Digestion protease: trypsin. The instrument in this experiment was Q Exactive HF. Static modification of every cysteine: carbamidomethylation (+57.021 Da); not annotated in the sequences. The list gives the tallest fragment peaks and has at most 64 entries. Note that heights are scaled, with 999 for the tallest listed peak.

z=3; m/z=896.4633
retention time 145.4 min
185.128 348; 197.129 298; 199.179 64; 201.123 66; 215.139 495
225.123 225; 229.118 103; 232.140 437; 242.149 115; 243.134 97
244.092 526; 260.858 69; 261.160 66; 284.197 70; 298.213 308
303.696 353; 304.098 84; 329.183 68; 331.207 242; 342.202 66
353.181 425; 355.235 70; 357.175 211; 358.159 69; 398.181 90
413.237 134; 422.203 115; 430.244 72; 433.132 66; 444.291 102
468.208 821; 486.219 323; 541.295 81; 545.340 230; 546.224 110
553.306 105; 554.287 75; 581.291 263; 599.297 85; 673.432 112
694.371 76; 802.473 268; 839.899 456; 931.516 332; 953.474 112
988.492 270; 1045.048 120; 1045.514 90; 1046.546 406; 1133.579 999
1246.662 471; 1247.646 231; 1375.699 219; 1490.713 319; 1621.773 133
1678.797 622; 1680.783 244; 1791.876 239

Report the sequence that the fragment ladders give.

The precursor's neutral mass is 2686.368 Da, given m/z 896.4633 and charge 3+.

Series: y; read from: C-terminus; start: water plus a proton (19.018):
y2 232.140: +213.122 = a gap that could be G + R, or N + V
y3 331.207: +99.067 = V
y4 444.291: +113.084 = L/I
y5 545.340: +101.049 = T
y6 673.432: +128.092 = K
y7 802.473: +129.041 = E
y8 931.516: +129.043 = E
y9 1046.546: +115.030 = D
y10 1133.579: +87.033 = S
y11 1246.662: +113.083 = L/I
y12 1375.699: +129.037 = E
y13 1490.713: +115.014 = D
y14 1621.773: +131.060 = M
y15 1678.797: +57.024 = G
y16 1791.876: +113.079 = L/I
Last y ion to MH+: 895.50 = a stretch that the mass alone does not identify

Starting from a proton (1.007), the b series reads from the N-terminus:
b2 243.134: +242.127 = a gap that could be E + L/I, or K + N
b4 486.219: +243.085 = a gap that could be D + Q, or E + N, or G + W
b5 599.297: +113.078 = L/I

The complement of y 1791.876 lies 297.21 from b 599.297: a stretch that the mass alone does not identify

These singly charged ions give only part of the sequence: <gap 242.127><gap 243.085>L<gap 297.21>LGMDELSDEEKTLV<gap 213.122>. L is written for L/I.

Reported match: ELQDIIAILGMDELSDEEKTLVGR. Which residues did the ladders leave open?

Gap 242.127 -> EL (242.127)
Gap 243.085 -> QD (243.086)
Gap 297.21 -> IAI (297.205)
Gap 213.122 -> GR (213.123)
Whole peptide: calculated 2686.374 Da, measured 2686.368.

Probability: 99%
Fragment assignments: internal IA (185.128), internal LS (201.123), a2 (215.139), b2-18 (225.123), internal DI (229.118), y2 (232.140), internal LQ (242.149), b2 (243.134), internal QD (244.092), internal ILG (284.197), internal IIA (298.213), internal GMD (304.098), y3 (331.207), internal DII (342.202), b3-18 (353.181), internal AILG (355.235), internal LQD (357.175), internal DEL (358.159), internal DIIA (413.237), y4 (444.291), b4-18 (468.208), b4 (486.219), y5 (545.340), b5-18 (581.291), b5 (599.297), y6 (673.432), b6-18 (694.371), y7 (802.473), y15^2 (839.899), y8 (931.516), y18^2 (988.492), y19^2 (1045.048), y9 (1046.546), y10 (1133.579), y11 (1246.662), y12 (1375.699), y13 (1490.713), y14 (1621.773), y15 (1678.797), y16 (1791.876)